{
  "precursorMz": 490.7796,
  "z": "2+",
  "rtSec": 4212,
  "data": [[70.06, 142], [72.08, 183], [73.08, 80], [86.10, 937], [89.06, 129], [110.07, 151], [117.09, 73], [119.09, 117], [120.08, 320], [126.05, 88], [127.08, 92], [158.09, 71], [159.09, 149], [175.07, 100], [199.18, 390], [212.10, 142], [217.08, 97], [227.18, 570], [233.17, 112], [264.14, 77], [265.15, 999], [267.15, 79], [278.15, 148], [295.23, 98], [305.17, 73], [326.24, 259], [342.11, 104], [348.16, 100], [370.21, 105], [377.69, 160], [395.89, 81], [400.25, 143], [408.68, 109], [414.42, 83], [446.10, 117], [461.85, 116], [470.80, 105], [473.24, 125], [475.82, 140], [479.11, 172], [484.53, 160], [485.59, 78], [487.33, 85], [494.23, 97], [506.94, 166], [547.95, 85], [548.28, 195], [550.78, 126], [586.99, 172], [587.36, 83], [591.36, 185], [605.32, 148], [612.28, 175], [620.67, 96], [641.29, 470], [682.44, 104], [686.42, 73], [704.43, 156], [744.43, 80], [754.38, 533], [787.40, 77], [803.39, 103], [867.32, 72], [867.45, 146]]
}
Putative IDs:
* ILIFMDTK (0.95)
Elemental formula: C46H77N9O12S
Theoretical neutral mass: 979.5412 Da
Intensity explained: 34%
Cleavages seen: 4 of 7
Source protein: RNA helicase (L484_004533, W9RUL7)
Residues: 342-349
Neutral mass: 979.545 Da
Residues whose order the peaks leave open: M5-K8
Ion assignments:
86.10,imm(L/I)
227.18,b2
754.38,y6
641.29,y5
199.18,a2
120.08,imm(F)
377.69,y6^2+
867.45,y7
494.23,y4
487.33,b4

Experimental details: Origin (species): Morus alba. Conditions of this sample: material: suspension culture cells; extract: total protein, phenol extraction, tryptic digest. Protease for the digest: trypsin. Instrument used: 6550 iFunnel Q-TOF LC/MS. Fragmentation used: CID.